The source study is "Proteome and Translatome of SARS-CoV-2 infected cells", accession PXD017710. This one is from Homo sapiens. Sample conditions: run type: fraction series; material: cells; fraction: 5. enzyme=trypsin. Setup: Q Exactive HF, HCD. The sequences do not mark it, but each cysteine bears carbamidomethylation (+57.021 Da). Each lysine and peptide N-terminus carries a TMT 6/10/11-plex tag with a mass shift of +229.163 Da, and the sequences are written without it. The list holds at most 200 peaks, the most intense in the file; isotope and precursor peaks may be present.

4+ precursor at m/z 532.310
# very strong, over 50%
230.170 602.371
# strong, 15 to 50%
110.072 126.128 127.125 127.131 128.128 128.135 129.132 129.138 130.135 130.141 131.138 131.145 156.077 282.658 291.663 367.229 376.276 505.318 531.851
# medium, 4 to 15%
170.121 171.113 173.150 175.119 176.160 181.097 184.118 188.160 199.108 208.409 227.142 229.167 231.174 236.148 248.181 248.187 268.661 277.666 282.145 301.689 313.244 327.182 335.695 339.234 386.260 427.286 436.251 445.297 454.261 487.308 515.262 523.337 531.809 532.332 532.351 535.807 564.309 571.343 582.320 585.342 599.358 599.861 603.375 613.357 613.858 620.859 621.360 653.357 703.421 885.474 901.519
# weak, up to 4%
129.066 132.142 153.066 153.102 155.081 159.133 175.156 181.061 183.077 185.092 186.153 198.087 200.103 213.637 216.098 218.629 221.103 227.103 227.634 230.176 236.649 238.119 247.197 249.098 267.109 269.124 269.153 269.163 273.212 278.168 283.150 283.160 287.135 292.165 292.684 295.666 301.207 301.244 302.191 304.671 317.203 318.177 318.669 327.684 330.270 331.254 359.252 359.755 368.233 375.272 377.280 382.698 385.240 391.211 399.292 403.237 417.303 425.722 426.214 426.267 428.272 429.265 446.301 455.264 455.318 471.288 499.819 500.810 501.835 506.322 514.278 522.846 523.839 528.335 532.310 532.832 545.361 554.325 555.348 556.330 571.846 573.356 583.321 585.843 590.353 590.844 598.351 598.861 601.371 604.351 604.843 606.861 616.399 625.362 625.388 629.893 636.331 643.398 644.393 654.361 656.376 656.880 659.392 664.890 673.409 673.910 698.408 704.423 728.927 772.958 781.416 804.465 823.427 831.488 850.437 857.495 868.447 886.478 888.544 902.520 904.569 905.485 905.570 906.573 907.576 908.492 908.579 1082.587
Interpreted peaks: 376.276 is y1, 505.318 is y2, 602.371 is y3, 301.689 is y3²⁺, 703.421 is y4, 804.465 is y5, 901.519 is y6, 629.893 is y7²⁺, 673.409 is y8²⁺, 772.958 is y10²⁺, 367.229 is b1, 184.118 is b1²⁺, 454.261 is b2, 227.634 is b2²⁺, 582.320 is b3, 291.663 is b3²⁺, 653.357 is b4, 327.182 is b4²⁺, 781.416 is b5, 391.211 is b5²⁺, 868.447 is b6, 613.357 is b7²⁺, 359.252 is y1-NH3, 487.308 is y2-H2O, 585.342 is y3-NH3, 292.684 is y3-H2O²⁺, 664.890 is y8-NH3²⁺, 728.927 is y9-NH3²⁺, 436.251 is b2-H2O, 218.629 is b2-H2O²⁺, 564.309 is b3-H2O, 282.658 is b3-H2O²⁺, 636.331 is b4-NH3, 318.177 is b4-H2O²⁺, 318.669 is b4-NH3²⁺, 382.698 is b5-NH3²⁺, 850.437 is b6-H2O, 425.722 is b6-H2O²⁺, 426.214 is b6-NH3²⁺, 604.351 is b7-H2O²⁺, 604.843 is b7-NH3²⁺, 339.234 is a1, 426.267 is a2, 554.325 is a3, 625.362 is a4, 532.310 is parent⁴⁺, 171.113 is int. PT-CO, 181.097 is int. PT-H2O, 198.087 is int. SQ-H2O, 199.108 is int. PT, 200.103 is int. QA, 216.098 is int. SQ, 227.103 is int. PE, 269.124 is int. SQA-H2O, 287.135 is int. SQA, 417.303 is int. SK-CO, 427.286 is int. SK-H2O, 445.297 is int. SK, 455.318 is int. KP, 555.348 is int. QSK-H2O, 573.356 is int. QSK, 643.398 is int. SKPT, 644.393 is int. AQSK, 110.072 is Imm-H, 230.170 is whole tag, 126.128 is tag reporter, 127.125 is tag reporter, 127.131 is tag reporter, 128.128 is tag reporter, 128.135 is tag reporter, 129.132 is tag reporter, 129.138 is tag reporter, 130.135 is tag reporter, 130.141 is tag reporter, 131.138 is tag reporter, 131.145 is tag reporter, 132.142 is tag reporter iso1, 231.174 is whole tag iso1, 283.160 is b3-H2O²⁺ iso1, 292.165 is b3²⁺ iso1, 302.191 is y3²⁺ iso1, 327.684 is b4²⁺ iso1, 368.233 is b1 iso1, 377.280 is y1 iso1, 446.301 is int. SK iso1, 455.264 is b2 iso1, 506.322 is y2 iso1, 583.321 is b3 iso1, 603.375 is y3 iso1, 613.858 is b7²⁺ iso1, 654.361 is b4 iso1, 673.910 is y8²⁺ iso1, 704.423 is y4 iso1, 902.520 is y6 iso1
Top hit: HSQAQSKPTTPEK
Estimated confidence: 0.99
Protein match: Brefeldin A-inhibited guanine nucleotide-exchange protein 2 (ARFGEF2, Q9Y6D5)
Protein positions: 235-247